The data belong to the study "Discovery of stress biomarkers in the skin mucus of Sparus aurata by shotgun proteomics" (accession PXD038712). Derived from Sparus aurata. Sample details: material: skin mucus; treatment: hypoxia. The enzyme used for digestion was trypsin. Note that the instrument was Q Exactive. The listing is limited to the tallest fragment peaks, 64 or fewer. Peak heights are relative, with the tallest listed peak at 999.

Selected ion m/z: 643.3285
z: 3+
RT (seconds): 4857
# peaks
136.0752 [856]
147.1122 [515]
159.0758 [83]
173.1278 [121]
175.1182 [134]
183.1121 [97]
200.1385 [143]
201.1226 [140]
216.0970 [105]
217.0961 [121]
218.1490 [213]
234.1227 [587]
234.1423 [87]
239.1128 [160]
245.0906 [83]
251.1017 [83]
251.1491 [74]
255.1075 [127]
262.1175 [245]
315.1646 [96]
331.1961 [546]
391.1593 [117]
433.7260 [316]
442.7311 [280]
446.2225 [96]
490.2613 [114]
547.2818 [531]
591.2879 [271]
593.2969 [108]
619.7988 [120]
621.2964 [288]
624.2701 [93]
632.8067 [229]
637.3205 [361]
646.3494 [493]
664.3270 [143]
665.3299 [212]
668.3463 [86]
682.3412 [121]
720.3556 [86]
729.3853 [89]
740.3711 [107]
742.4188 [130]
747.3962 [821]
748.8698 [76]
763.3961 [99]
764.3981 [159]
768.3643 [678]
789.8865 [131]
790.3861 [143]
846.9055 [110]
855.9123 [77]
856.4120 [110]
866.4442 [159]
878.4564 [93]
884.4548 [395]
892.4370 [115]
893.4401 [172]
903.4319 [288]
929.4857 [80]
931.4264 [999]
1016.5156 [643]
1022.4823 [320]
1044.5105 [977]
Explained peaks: 147.1122 y1; 218.1490 y2; 490.2613 y5; 547.2818 y6; 646.3494 y7; 747.3962 y8; 884.4548 y9; 442.7311 y9++; 621.2964 b5; 768.3643 b6; 931.4264 b7; 1044.5105 b8; 591.2879 b9++; 855.9123 b15++; 200.1385 y2-H2O; 201.1226 y2-NH3; 315.1646 y3-NH3; 729.3853 y8-H2O; 866.4442 y9-H2O; 433.7260 y9-H2O++; 255.1075 b2-NH3; 632.8067 b10-H2O++; 682.3412 b11-H2O++; 789.8865 b14-H2O++; 846.9055 b15-H2O++; 740.3711 a6; 903.4319 a7; 1016.5156 a8; 637.3205 prec-H2O+++; 159.0758 int. GT; 216.0970 int. TN; 239.1128 int. HT; 251.1017 int. YS; 251.1491 int. IH; 136.0752 Y immonium; 790.3861 b14-H2O++ isotope; 856.4120 b15++ isotope
Peptide: DRYSVFYIHTVGGTNAK
Conf.: very high
Other candidates: n/a
Formula: C87H130N24O26 | Mass error: +2.5 ppm | Observed mass: 1926.964 Da